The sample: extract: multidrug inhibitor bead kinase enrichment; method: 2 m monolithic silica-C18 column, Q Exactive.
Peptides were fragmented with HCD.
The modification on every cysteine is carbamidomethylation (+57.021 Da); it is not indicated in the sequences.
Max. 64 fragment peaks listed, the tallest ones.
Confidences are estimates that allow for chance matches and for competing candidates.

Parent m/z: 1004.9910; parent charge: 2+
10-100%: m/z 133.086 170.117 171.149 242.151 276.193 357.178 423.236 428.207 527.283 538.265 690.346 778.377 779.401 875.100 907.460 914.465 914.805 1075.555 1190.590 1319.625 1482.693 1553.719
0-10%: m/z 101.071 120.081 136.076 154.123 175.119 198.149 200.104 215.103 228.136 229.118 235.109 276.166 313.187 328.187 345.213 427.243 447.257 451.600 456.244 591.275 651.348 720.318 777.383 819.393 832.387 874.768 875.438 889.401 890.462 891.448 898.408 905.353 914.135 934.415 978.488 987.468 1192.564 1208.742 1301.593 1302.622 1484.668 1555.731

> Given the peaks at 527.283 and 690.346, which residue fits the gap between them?
Delta = 163.063; match: tyrosine (Y) (residue mass 163.063).

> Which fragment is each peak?
175.119 y1, 276.166 y2, 423.236 y3, 538.265 y4, 651.348 y5, 779.401 y7, 907.460 y8, 1075.555 y10, 1190.590 y11, 1319.625 y12, 1482.693 y13, 1553.719 y14, 215.103 b2, 328.187 b3, 456.244 b4, 527.283 b5, 690.346 b6, 819.393 b7, 934.415 b8, 832.387 y15-H2O(2+), 200.104 internal-QA, 229.118 internal-DL, 235.109 internal-AY, 242.151 internal-LQ, 313.187 internal-LQA, 357.178 internal-DLQ, 101.071 imm Q, 120.081 imm F, 136.076 imm Y

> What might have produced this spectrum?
{"VDLQAYEDPAQGALDFTR": 0.99}